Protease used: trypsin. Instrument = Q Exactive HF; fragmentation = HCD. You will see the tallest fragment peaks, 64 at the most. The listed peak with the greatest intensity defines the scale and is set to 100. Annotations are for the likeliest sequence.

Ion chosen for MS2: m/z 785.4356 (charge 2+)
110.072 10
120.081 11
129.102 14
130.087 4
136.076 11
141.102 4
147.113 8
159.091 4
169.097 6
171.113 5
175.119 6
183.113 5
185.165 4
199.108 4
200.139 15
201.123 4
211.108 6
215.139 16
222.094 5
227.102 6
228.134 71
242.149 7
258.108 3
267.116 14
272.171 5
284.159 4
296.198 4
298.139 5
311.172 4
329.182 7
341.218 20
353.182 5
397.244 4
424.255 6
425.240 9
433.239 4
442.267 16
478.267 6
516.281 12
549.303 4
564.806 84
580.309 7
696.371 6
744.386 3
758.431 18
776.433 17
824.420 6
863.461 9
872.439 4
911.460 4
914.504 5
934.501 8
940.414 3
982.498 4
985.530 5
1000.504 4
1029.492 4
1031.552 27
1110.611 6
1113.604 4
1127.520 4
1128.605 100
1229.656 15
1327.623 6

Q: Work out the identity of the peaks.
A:
147.113 y1 +K
433.239 y5
580.309 y6 +F
776.433 y8 +PV
863.461 y9 +S
934.501 y10 +A
1031.552 y11 +P
516.281 y11(2+)
1128.605 y12 +P
564.806 y12(2+)
1229.656 y13 +T
228.134 b2 +LN
341.218 b3 +I
442.267 b4 +T
129.102 y1-18
130.087 y1-17
201.123 y2-17
211.108 b2-17
424.255 b4-18
425.240 b4-17
200.139 a2
141.102 internal PA-28
169.097 internal PA
171.113 internal TP-28
199.108 internal TP
215.139 internal IT
284.159 internal SPV
311.172 internal NIT-18
329.182 internal NIT
353.182 internal PPAS
549.303 internal PPASPV
120.081 Imm-F

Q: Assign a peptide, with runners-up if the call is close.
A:
- LNITPPASPVFGASAK	high, 99%

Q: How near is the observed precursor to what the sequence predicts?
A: Referenced to the computed m/z of 785.4354, the error is +0.3 ppm.

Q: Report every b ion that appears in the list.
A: b2, b3 and b4.

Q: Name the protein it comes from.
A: LTD domain-containing protein (pdam_00000788, A0A3M6TV08, Pocillopora damicornis), residues 389 to 404; number of other genes with the same peptide: 1.

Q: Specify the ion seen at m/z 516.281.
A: m/z 516.281 is due to y11(2+), that is, the last 11 residues (PASPVFGASAK), charge 2+.